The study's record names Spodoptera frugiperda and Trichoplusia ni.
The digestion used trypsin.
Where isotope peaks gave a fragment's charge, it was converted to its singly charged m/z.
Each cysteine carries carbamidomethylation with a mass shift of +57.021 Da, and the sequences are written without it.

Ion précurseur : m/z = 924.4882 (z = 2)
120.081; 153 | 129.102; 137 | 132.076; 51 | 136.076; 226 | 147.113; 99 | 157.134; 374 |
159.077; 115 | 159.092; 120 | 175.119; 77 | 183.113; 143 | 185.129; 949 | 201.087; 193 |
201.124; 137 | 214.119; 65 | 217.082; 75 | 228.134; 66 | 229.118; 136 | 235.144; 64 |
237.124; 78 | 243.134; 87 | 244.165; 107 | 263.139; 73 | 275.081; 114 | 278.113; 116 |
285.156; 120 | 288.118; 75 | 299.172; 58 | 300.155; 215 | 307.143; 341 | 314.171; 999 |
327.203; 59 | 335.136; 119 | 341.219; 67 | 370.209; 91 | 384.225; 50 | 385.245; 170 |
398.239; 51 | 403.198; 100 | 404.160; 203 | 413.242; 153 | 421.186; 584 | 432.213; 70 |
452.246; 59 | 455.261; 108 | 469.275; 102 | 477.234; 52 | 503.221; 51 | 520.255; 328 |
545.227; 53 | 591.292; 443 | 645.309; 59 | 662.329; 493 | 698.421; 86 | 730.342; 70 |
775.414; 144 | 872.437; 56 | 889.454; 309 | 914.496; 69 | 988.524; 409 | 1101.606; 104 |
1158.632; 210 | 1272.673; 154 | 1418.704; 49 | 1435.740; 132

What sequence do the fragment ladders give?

At charge 2+, a precursor m/z of 924.4882 gives a neutral mass of 1846.962 Da.

With water plus a proton (19.018) as the starting point, the y ladder from the C-terminus reads:
y1 147.113: +128.095 = K
y2 307.143: +160.030 = C(+57.02)
y3 421.186: +114.043 = N
y4 520.255: +99.069 = V
y5 591.292: +71.037 = A
y6 662.329: +71.037 = A
y7 775.414: +113.085 = L/I
y8 889.454: +114.040 = N
y9 988.524: +99.070 = V
y10 1101.606: +113.082 = L/I
y11 1158.632: +57.026 = G
y12 1272.673: +114.041 = N
y13 1435.740: +163.067 = Y
Delta (MH+ - last y): 412.23 = a stretch that the mass alone does not identify

b series, read from the N-terminus, beginning at a proton (1.007):
b2 185.129: +184.122 = a gap consistent with A + L/I
b3 314.171: +129.042 = E
b4 413.242: +99.071 = V

Combined: [184.122]EVYNGLVNLAAVNCK. These steps give only the mass of each gap. Any L could be I.

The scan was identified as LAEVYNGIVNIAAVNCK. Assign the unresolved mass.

LA weighs 184.121, for the gap of 184.122.
Calculated mass 1846.961 Da; observed 1846.962 Da.

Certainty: 99%
Identified fragments: y1 = 147.113, y2 = 307.143, y3 = 421.186, y4 = 520.255, y5 = 591.292, y6 = 662.329, y7 = 775.414, y8 = 889.454, y9 = 988.524, y10 = 1101.606, y11 = 1158.632, y12 = 1272.673, y13 = 1435.740, b2 = 185.129, b3 = 314.171, b4 = 413.242, y1-H2O = 129.102, y3-NH3 = 404.160, y6-NH3 = 645.309, y8-NH3 = 872.437, y13-NH3 = 1418.704, b7-NH3 = 730.342, a2 = 157.134, a4 = 385.245, internal AE = 201.087, internal EV-CO = 201.124, internal VN = 214.119, internal NI = 228.134, internal EV = 229.118, internal VY-CO = 235.144, internal VY = 263.139, internal NC = 275.081, internal YN = 278.113, internal NGI = 285.156, internal NIA = 299.172, internal AEV = 300.155, internal IVN = 327.203, internal YNG = 335.136, internal NIAA = 370.209, internal NGIV = 384.225, internal VNIA = 398.239, imm(Y) = 136.076